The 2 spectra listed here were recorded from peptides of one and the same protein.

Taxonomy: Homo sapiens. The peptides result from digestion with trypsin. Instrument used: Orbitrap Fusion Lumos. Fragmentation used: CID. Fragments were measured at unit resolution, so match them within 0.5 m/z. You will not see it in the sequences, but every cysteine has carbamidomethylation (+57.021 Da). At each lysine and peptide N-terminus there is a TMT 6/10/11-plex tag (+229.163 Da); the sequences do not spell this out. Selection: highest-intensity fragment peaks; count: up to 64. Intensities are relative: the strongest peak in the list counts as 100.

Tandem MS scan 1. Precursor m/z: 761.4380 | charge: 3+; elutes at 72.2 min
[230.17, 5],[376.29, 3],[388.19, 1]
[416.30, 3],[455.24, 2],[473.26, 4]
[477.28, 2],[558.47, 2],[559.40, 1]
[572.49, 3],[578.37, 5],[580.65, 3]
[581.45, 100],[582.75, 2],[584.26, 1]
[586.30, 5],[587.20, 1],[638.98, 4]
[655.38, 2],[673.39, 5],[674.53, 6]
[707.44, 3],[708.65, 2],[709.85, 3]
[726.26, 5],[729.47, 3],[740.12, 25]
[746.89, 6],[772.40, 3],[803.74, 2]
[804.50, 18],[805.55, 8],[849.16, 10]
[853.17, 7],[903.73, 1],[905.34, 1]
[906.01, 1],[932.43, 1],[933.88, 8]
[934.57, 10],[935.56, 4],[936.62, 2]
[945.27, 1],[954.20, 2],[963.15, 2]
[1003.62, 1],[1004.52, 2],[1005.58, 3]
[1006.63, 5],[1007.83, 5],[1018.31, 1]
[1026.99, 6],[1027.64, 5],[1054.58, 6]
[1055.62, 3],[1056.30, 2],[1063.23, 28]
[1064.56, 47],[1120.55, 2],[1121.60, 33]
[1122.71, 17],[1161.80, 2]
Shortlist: {"WGLSVYADKPETTK": "99%"}
Ion assignments:
376.29: y1
416.30: b1
473.26: b2
477.28: y2
578.37: y3
581.45: y6++
586.30: b3
587.20: b3 13C
638.98: y7++
655.38: b4-H2O
673.39: b4
674.53: y8++
707.44: y4
740.12: b9++
746.89: y9-H2O++
772.40: b5
804.50: y5
849.16: y11++
853.17: b11++
935.56: b6
936.62: b6 13C
954.20: b13++
1006.63: b7
1121.60: b8
1122.71: b8 13C
1161.80: y6

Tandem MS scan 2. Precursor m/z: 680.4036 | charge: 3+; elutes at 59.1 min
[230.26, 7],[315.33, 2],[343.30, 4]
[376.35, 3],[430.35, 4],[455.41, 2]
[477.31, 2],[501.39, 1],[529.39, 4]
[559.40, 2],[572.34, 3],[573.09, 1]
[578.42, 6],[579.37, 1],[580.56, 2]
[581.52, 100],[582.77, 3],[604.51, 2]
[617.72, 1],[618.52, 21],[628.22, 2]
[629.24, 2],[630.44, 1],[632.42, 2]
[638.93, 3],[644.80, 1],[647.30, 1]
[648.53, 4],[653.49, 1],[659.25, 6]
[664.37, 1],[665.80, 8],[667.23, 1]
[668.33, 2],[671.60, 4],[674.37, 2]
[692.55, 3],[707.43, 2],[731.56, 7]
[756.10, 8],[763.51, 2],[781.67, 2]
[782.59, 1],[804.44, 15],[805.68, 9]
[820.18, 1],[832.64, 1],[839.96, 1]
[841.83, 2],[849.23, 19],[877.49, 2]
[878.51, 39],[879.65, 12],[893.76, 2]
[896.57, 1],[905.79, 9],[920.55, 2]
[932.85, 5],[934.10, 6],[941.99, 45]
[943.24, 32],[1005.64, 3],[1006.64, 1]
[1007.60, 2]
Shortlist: {"LSVYADKPETTK": "99%"}
Ion assignments:
315.33: a1
343.30: b1
376.35: y1
430.35: b2
529.39: b3
578.42: y3
579.37: y3 13C
581.52: y6++
618.52: b7++
638.93: y7++
692.55: b4
731.56: b9++
756.10: y9++
763.51: b5
804.44: y5
849.23: y11++
878.51: b6
879.65: b6 13C

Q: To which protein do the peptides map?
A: Alpha-1-acid glycoprotein 1 (ORM1, P02763).

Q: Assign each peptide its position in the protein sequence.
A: WGLSVYADKPETTK (140-153), LSVYADKPETTK (142-153).

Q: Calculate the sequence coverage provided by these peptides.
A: Sequence coverage is 7% (14 of 201 residues).